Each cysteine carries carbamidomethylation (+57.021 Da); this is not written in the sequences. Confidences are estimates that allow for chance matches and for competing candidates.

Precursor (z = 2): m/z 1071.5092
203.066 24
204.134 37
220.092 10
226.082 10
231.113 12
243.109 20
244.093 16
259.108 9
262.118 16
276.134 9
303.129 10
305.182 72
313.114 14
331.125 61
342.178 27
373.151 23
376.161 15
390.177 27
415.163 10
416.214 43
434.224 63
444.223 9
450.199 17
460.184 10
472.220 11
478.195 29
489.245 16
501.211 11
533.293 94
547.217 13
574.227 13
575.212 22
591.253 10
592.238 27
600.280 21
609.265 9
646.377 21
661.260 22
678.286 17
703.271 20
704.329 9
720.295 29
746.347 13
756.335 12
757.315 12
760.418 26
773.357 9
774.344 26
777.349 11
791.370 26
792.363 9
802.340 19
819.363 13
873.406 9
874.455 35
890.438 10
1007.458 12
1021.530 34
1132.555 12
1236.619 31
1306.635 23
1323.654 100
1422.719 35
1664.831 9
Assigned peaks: 204.134: y2 +GK | 305.182: y3 +T | 434.224: y4 +E | 533.293: y5 +V | 646.377: y6 +I | 760.418: y7 +N | 874.455: y8 +N | 1021.530: y9 +F | 1236.619: y11 +SQ | 1323.654: y12 +S | 1422.719: y13 +V | 1664.831: y15 +NQ | 203.066: b2 +SD | 331.125: b3 +Q | 478.195: b4 +F | 592.238: b5 +N | 720.295: b6 +Q | 819.363: b7 +V | 416.214: y4-H2O | 1132.555: y10-NH3 | 1306.635: y12-NH3 | 313.114: b3-H2O | 460.184: b4-H2O | 574.227: b5-H2O | 575.212: b5-NH3 | 703.271: b6-NH3 | 802.340: b7-NH3 | 303.129: a3 | 450.199: a4 | 791.370: a7 | 243.109: NQ internal | 244.093: DQ internal | 262.118: FN internal | 276.134: QF internal | 342.178: NQV internal | 376.161: FNN internal | 390.177: QFN internal | 489.245: FNQV internal
Peptide: SDQFNQVSSQFNNIVETGK
Probability correct: 99%
Modified residues: none; Molecular formula: C91H140N26O34; Matched intensity: 77%; Bond coverage: 15 of 18; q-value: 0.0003; Order taken from the database: S1-D2, S9-Q10, G18-K19

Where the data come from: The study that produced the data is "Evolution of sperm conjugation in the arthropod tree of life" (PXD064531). Conditions of this sample: organism: Cuerna striata; material: spermatostyles (pooled from several males); extract: SDS-PAGE gel slice, in-gel tryptic digest; fraction: gel slice 4. The protein sample was treated with trypsin for digestion. Acquisition was done on Orbitrap Fusion Lumos.